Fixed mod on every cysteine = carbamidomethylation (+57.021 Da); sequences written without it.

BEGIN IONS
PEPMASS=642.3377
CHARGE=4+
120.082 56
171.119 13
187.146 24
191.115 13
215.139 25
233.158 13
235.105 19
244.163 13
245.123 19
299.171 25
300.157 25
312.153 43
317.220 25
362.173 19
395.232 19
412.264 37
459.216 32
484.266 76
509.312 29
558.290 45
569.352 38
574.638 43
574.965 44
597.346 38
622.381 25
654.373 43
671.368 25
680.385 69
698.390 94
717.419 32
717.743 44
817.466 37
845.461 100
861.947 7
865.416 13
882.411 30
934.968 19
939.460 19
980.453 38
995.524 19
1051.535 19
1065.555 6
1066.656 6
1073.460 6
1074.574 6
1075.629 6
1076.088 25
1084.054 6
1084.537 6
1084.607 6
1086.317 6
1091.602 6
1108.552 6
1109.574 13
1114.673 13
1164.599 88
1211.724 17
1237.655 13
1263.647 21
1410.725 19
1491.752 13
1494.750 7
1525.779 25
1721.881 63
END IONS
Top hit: NRVNITFPVDFVIADKFEENAK
Reliability: probable
Modified residues: none; Molecular formula: C117H180N30O35; Monoisotopic mass: 2565.3227 Da; Bond coverage: 9 of 21; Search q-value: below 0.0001; Source protein: Phosphoglycerate kinase 2 (PGK2, Q6RI85); Position in protein: 276-297; Species: Sus scrofa; Precursor neutral mass: 2565.322 Da
Peak assignments: immonium F (120.082), internal IT-CO (187.146), internal IT (215.139), internal IAD (300.157), internal PVD (312.153), internal VDF (362.173), b4 (484.266), internal PVDFV (558.290), a5 (569.352), y15+++ (574.638), b5 (597.346), b6-H2O (680.385), b6 (698.390), a7 (817.466), b7 (845.461), y16++ (934.968), y8 (980.453), b19-NH3++ (1109.574), y10 (1164.599), y11 (1263.647), y12 (1410.725), y13 (1525.779), y15 (1721.881)

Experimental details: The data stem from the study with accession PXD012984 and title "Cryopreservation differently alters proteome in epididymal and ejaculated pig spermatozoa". Sampled organism(s): Sus scrofa domesticus. enzyme=trypsin. The mass spectrometer was TripleTOF 5600.